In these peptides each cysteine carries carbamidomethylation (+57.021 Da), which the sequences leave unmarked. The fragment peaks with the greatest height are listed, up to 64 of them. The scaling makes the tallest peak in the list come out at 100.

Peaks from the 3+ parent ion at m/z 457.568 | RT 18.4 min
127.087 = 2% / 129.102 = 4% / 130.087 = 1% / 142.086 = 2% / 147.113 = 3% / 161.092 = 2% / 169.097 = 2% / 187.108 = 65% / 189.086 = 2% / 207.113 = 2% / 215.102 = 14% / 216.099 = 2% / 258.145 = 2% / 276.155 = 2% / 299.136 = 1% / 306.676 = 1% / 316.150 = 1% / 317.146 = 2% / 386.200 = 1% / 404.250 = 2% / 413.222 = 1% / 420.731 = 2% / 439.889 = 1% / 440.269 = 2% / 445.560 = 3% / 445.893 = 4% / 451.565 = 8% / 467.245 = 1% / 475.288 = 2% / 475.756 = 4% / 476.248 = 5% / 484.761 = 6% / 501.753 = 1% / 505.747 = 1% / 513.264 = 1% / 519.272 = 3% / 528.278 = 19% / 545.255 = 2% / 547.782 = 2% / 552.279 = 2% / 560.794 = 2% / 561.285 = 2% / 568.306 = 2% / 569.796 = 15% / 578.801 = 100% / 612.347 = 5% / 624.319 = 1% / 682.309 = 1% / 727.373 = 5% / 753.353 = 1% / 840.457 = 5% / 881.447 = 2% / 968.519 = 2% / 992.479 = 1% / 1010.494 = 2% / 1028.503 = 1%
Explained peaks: 147.113 -> y_1, 276.155 -> y_2, 404.250 -> y_3, 475.288 -> y_4, 612.347 -> y_5, 306.676 -> y_5 2+, 727.373 -> y_6, 840.457 -> y_7, 420.731 -> y_7 2+, 968.519 -> y_8, 484.761 -> y_8 2+, 528.278 -> y_9 2+, 578.801 -> y_10 2+, 386.200 -> y_10 3+, 215.102 -> b_2, 316.150 -> b_3, 129.102 -> y_1-H2O, 130.087 -> y_1-NH3, 258.145 -> y_2-H2O, 475.756 -> y_8-H2O 2+, 476.248 -> y_8-NH3 2+, 519.272 -> y_9-H2O 2+, 569.796 -> y_10-H2O 2+, 187.108 -> a_2, 451.565 -> precursor-H2O 3+, 161.092 -> internal-TS-CO, 189.086 -> internal-TS, 216.099 -> internal-SQ, 299.136 -> internal-TSQ-H2O, 317.146 -> internal-TSQ
Interpretation: DVTSQLDHAKEK [confident]
PTMs: none; Formula: C57H95N17O22; Bonds covered: 10 of 11; Observed mass: 1369.682 Da; Stretches of unproven order: D1-V2

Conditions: Conditions of this sample: run type: standard. Fragmentation = HCD. Sample: chemically synthesised peptides.